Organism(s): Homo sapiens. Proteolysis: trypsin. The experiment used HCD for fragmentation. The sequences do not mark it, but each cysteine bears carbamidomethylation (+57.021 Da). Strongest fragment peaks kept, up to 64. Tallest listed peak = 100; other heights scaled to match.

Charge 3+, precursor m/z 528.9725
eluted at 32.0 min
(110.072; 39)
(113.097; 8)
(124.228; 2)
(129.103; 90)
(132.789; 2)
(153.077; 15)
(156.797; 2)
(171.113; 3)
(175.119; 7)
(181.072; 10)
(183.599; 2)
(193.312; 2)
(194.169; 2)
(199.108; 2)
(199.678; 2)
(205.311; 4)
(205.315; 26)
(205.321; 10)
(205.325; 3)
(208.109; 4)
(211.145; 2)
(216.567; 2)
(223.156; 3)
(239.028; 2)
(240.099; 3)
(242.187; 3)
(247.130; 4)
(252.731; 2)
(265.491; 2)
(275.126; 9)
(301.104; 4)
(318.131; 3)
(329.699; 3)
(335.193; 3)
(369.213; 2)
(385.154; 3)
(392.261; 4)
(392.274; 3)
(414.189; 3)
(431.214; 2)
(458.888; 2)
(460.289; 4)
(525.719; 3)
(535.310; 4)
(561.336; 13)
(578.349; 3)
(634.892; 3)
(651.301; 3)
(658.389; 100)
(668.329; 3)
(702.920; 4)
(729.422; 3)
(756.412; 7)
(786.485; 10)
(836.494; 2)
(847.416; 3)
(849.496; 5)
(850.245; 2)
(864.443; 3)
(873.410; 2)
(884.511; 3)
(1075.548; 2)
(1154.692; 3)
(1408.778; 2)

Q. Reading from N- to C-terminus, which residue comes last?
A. The residue is arginine (R).

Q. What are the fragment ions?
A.
y1 +R: 175.119
y4 +LAT: 460.289
y5 +T: 561.336
y6 +P: 658.389
y6^2: 329.699
y7 +K: 786.485
y11: 1154.692
y13^2 +HL: 702.920
b1 +[Carbamyl]-H: 181.072
b2 +H: 318.131
b3 +L: 431.214
b6-H2O: 668.329
a1: 153.077
int. LG: 171.113
int. PT: 199.108
int. LK: 242.187
int. LGPT: 369.213
imm(H): 110.072

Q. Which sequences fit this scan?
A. [Carbamyl]-HHLGPTLKPTLATR
Confidence: 0.99
Close rivals: none